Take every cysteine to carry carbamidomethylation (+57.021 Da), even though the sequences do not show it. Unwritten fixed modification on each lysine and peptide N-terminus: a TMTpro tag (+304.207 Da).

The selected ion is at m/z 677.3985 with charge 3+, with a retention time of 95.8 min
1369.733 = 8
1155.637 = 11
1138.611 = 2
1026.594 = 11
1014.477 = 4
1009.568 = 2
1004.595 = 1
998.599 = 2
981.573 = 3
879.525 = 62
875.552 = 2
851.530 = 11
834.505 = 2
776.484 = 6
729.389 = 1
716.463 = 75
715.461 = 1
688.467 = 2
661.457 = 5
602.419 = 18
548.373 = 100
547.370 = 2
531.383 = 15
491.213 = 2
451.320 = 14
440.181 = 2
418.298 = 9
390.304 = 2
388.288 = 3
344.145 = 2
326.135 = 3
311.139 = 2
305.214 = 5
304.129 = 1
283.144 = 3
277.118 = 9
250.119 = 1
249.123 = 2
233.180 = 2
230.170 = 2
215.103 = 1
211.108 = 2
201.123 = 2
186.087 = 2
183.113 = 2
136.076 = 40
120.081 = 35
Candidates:
* LLANYFEVDIPK - 0.99
Modified residues: only the fixed ones
Calculated mass: 2029.1745 Da
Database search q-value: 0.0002
From protein: Protein argonaute-1 (Ago1, A0A8I5Y871)
Position in protein: 49-60
Protein's organism: Rattus norvegicus
Order not shown by the fragments: none
Peaks accounted for: 120.081 imm(F); 136.076 imm(Y); 186.087 internal-AN; 215.103 internal-VD; 249.123 internal-FE-28; 277.118 internal-FE; 283.144 internal-YF-28; 305.214 whole tag; 311.139 internal-YF; 326.135 internal-EVD-18; 344.145 internal-EVD; 390.304 a1; 418.298 b1; 440.181 internal-YFE; 451.320 y1; 491.213 internal-FEVD; 531.383 b2; 548.373 y2; 602.419 b3; 661.457 y3; 688.467 a4; 716.463 b4; 776.484 y4; 851.530 a5; 875.552 y5; 879.525 b5; 998.599 a6; 1004.595 y6; 1009.568 b6-17; 1026.594 b6; 1138.611 b7-17; 1155.637 b7; 1369.733 b9

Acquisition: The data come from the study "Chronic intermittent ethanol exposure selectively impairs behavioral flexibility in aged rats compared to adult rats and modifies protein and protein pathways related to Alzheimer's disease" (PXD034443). Organism(s): Rattus norvegicus. Sample conditions: material: hippocampus; time: aged (70 weeks old at start); tmt mix: ethanol gavage and water gavage rats; fraction: 14. Cleavage enzyme: trypsin. Source instrument: Q Exactive HF.